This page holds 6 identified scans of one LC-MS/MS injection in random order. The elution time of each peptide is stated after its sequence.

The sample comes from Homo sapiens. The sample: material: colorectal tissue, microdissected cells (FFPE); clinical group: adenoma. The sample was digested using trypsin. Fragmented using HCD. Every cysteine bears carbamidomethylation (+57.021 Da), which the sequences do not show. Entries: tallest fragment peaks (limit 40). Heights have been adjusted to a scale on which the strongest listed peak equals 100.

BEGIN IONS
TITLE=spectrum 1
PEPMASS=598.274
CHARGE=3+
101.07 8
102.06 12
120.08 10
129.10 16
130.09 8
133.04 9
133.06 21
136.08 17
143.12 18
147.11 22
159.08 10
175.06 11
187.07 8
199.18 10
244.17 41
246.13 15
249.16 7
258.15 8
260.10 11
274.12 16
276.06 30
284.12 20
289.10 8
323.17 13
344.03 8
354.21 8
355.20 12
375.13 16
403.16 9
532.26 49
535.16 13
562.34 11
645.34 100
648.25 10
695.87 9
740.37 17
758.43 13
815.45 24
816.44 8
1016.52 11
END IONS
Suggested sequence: N[+0.9840]CVCLEGGSGIICQPK
Estimated probability: 99%
Peaks accounted for: y1 +K (147.11), y2 +P (244.17), y4 +CQ (532.26), y5 +I (645.34), y5^2+ (323.17), y6 +I (758.43), y7 +G (815.45), y10 +GGS (1016.52), b2 +N[+0.9840]C (276.06), b3 +V (375.13), b4 +C (535.16), b5 +L (648.25), y1-H2O (129.10), y1-NH3 (130.09), y3-H2O (354.21), y3-NH3 (355.20), internal-EG-CO (159.08), internal-EG (187.07), internal-CL-CO (246.13), internal-SGI (258.15), internal-CV (260.10), internal-CL (274.12), internal-CQ (289.10), internal-CLE (403.16), Imm-Q (101.07), Imm-E (102.06), Imm-C(cam) (133.04)
Elution time: 119.7 minutes

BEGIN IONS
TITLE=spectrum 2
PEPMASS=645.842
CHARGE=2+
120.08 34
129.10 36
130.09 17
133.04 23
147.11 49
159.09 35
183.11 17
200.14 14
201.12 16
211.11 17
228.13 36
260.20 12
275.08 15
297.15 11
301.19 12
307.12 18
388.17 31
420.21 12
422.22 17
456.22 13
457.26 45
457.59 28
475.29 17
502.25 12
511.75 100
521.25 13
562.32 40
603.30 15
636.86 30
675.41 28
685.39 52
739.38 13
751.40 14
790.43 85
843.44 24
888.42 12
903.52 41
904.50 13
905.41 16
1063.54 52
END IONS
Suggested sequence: LNCLDISGTGLK
Estimated probability: 99%
Peaks accounted for: y1 +K (147.11), y2 +L (260.20), y5 +GTG (475.29), y6 +S (562.32), y7 +I (675.41), y8 +D (790.43), y9 +L (903.52), y10 +C (1063.54), b2 +LN (228.13), b3 +C (388.17), y1-H2O (129.10), y1-NH3 (130.09), b2-NH3 (211.11), a2 (200.14), internal-IS-H2O (183.11), internal-IS (201.12), internal-NC (275.08), Imm-C(cam) (133.04)
Elution time: 115.6 minutes

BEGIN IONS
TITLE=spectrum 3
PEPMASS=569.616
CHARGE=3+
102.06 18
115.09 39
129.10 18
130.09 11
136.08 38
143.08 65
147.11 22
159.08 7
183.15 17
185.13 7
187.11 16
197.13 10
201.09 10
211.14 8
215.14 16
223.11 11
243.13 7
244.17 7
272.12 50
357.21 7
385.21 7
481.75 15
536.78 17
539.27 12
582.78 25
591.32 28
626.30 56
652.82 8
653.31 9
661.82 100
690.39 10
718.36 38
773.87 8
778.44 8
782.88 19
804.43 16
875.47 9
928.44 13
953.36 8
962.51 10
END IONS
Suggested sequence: AAEIASSDSANVSSRGGK
Estimated probability: 99%
Peaks accounted for: y1 +K (147.11), y6 (591.32), y7 +V (690.39), y8 +N (804.43), y9 +A (875.47), y10 +S (962.51), y10^2+ (481.75), y11^2+ +D (539.27), y12^2+ +S (582.78), y13^2+ +S (626.30), y14^2+ +A (661.82), y15^2+ +I (718.36), y16^2+ +E (782.88), b2 +AA (143.08), b3 +E (272.12), b4 +I (385.21), y1-H2O (129.10), y1-NH3 (130.09), y2-NH3 (187.11), y14-H2O^2+ (652.82), y14-NH3^2+ (653.31), y16-H2O^2+ (773.87), a2 (115.09), a4 (357.21), internal-AS (159.08), internal-IA (185.13), internal-AE (201.09), internal-EI-CO (215.14), internal-EI (243.13), Imm-E (102.06)
Elution time: 43.9 minutes

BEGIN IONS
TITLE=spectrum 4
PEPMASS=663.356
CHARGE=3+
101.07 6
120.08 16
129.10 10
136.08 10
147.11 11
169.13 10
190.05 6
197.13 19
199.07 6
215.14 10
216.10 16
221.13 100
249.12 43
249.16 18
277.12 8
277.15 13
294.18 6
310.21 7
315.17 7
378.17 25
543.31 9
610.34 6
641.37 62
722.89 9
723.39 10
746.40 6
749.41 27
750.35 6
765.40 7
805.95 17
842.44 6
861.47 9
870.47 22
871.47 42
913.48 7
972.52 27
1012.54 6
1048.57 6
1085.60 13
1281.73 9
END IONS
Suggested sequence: TFEISEPVITPSQRQQK
Estimated probability: 99%
Peaks accounted for: y1 +K (147.11), y7 (871.47), y8 +T (972.52), y9 +I (1085.60), y9^2+ (543.31), y11 +PV (1281.73), y11^2+ (641.37), y13^2+ +SE (749.41), y14^2+ +I (805.95), y15^2+ +E (870.47), b2 +TF (249.12), b3 +E (378.17), y1-H2O (129.10), y15-H2O^2+ (861.47), a2 (221.13), internal-PV-CO (169.13), internal-PV (197.13), internal-IT (215.14), internal-SQ (216.10), internal-FE (277.12), internal-PVI (310.21), Imm-Q (101.07), Imm-F (120.08)
Elution time: 113.6 minutes

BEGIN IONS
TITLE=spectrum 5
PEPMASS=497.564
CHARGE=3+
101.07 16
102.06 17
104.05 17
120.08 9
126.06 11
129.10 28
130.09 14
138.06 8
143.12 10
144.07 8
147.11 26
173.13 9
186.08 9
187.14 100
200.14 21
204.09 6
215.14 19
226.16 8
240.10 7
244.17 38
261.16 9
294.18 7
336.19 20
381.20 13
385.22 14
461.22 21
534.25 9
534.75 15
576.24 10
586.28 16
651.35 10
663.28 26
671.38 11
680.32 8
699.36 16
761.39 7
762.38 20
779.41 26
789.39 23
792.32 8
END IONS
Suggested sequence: MPRGGSLESDGCPK
Estimated probability: 99%
Peaks accounted for: y1 +K (147.11), y2 +P (244.17), y4 +GC (461.22), y5 +D (576.24), y6 +S (663.28), y7 +E (792.32), y13^2+ (680.32), b6 (586.28), b7 +L (699.36), y1-H2O (129.10), y1-NH3 (130.09), y2-H2O (226.16), Imm-E (102.06), Imm-M (104.05)
Elution time: 47.7 minutes

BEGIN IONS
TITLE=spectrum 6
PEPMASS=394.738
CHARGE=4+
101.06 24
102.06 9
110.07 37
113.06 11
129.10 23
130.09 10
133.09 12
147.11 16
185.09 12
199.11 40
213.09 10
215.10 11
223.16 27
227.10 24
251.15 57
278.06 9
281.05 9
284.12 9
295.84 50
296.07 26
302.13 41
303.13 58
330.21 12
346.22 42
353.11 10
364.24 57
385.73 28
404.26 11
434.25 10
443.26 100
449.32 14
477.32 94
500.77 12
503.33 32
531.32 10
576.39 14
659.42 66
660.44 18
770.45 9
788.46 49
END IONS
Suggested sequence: HLLLVDPEGVVRTK
Estimated probability: 99%
Peaks accounted for: y1 +K (147.11), y3 +RT (404.26), y4 +V (503.33), y6 +GV (659.42), y6^2+ (330.21), y8^2+ +PE (443.26), y8^3+ (295.84), y9^2+ +D (500.77), b2 +HL (251.15), b3 +L (364.24), b4 +L (477.32), b5 +V (576.39), b7 +DP (788.46), y1-H2O (129.10), y1-NH3 (130.09), y8-H2O^2+ (434.25), b3-H2O (346.22), b7-H2O^2+ (385.73), a2 (223.16), a4 (449.32), internal-DP-CO (185.09), internal-PE-CO (199.11), internal-DP (213.09), internal-VD (215.10), internal-PE (227.10), internal-PEG (284.12), Imm-E (102.06), Imm-H (110.07)
Elution time: 210.8 minutes